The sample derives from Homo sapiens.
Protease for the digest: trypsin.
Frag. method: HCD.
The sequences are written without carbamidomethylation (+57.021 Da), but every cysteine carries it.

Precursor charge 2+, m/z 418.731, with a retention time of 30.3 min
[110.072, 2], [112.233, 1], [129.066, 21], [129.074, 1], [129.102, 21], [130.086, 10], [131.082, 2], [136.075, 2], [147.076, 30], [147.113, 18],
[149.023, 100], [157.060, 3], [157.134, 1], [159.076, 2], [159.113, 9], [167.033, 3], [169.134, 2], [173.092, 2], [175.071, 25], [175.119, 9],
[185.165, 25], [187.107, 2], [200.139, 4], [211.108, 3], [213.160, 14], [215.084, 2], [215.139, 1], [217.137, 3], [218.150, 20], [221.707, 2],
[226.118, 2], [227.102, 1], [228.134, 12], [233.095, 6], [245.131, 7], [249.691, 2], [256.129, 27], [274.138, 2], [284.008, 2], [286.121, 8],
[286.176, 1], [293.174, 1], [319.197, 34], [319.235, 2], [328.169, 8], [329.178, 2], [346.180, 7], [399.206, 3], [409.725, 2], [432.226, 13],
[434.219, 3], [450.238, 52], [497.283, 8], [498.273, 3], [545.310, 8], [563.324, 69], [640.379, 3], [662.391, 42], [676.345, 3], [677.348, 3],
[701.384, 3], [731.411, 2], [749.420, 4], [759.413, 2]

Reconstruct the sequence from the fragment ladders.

Neutral precursor mass: 835.447 Da, from m/z 418.731 at charge 2+.

The y ladder begins at 19.018 (water plus a proton) and is read from the C-terminus:
y1 147.113: +128.095 = K
y2 218.150: +71.037 = A
y3 319.197: +101.047 = T
y4 450.238: +131.041 = M
y5 563.324: +113.086 = L/I
y6 662.391: +99.067 = V
y7 749.420: +87.029 = S
Last y ion to whole peptide (MH+): 87.03 = S

b series, N-terminal residue first, counted from a proton (1.007):
b2 175.071: +174.064 = tentatively S + S
b3 274.138: +99.067 = V

Matched to SSVIMTAK, 835.447 Da calc. Telling L from I takes more than these masses.

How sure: 0.99
Fragment assignments:
ion	m/z
y1-H2O	129.102
y1-NH3	130.086
a2	147.076
y1	147.113
b2-H2O	157.060
SV-CO internal	159.113
TA internal	173.092
b2	175.071
VI-CO internal	185.165
SV internal	187.107
y2-H2O	200.139
VI internal	213.160
MT-H2O internal	215.084
IM-CO internal	217.137
y2	218.150
MT internal	233.095
IM internal	245.131
b3-H2O	256.129
b3	274.138
y3	319.197
IMT-H2O internal	328.169
IMT internal	346.180
prec-H2O²⁺	409.725
y4-H2O	432.226
y4	450.238
y5-H2O	545.310
y5	563.324
y6	662.391
y7-H2O	731.411
y7	749.420